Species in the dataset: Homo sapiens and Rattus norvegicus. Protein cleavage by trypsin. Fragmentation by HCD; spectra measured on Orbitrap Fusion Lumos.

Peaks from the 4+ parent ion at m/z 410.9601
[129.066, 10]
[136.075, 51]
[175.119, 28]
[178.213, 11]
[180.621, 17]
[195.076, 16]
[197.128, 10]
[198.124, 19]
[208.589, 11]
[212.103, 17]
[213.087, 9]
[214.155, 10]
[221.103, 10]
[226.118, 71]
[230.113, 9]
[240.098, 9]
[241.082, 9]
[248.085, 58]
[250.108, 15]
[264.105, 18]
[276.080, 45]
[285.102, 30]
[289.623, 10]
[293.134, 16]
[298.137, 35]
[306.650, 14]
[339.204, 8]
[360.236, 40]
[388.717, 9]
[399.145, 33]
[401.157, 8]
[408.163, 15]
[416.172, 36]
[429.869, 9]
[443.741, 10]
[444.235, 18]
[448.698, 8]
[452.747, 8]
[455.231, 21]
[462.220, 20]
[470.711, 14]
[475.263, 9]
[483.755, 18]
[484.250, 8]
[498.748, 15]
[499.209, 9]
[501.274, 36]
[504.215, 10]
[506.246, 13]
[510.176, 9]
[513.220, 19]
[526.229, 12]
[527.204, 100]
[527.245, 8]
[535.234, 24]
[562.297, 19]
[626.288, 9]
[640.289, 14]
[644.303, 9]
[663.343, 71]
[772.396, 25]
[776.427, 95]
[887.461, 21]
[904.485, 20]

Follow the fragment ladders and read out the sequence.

The precursor appears at m/z 410.9601 with charge 4+; its neutral mass is 1639.811 Da.

y series from the C-terminal end, starting value H2O + H+ (19.018):
y1 175.119: +156.101 = R
y3 360.236: +185.117 = tentatively G + K, order unknown
y4 475.263: +115.027 = D
y5 562.297: +87.034 = S
y6 663.343: +101.046 = T
y7 776.427: +113.084 = L/I
y8 904.485: +128.058 = Q
From the last y ion to the intact peptide (MH+): 736.33 = a gap that this step does not resolve

The b ions, taken from the N-terminus, build up from a proton (1.007):
b2 285.102: +284.095 = tentatively H + M(+15.99), order unknown
b3 399.145: +114.043 = N
b4 527.204: +128.059 = Q
b5 640.289: +113.085 = L/I

b 640.289 plus y 904.485 differs from the neutral mass plus two protons by 97.05 = P

Together the steps give [284.095 Da]NQLPQLTSD[185.117 Da]R, with each open stretch written as its mass. Read L as L or I.

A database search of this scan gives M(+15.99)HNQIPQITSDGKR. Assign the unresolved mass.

284.095: M(+15.99)H, 284.094 by calculation
185.117: GK, 185.116 by calculation
Whole peptide: calculated 1639.810 Da, measured 1639.811.

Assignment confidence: 99%
Ion assignments: y1+ (175.119), y3++ (180.621), int(PQ-CO) (198.124), b2-CH4SO+ (221.103), int(PQ) (226.118), b4++ (264.105), b2+ (285.102), int(QIP) (339.204), y3+ (360.236), y7++ (388.717), b3+ (399.145), y8-H2O++ (443.741), y8-NH3++ (444.235), y8++ (452.747), y4+ (475.263), a4+ (499.209), y9++ (501.274), b4-NH3+ (510.176), b4+ (527.204), y5+ (562.297), b5+ (640.289), y6+ (663.343), y7+ (776.427), y8-NH3+ (887.461), y8+ (904.485)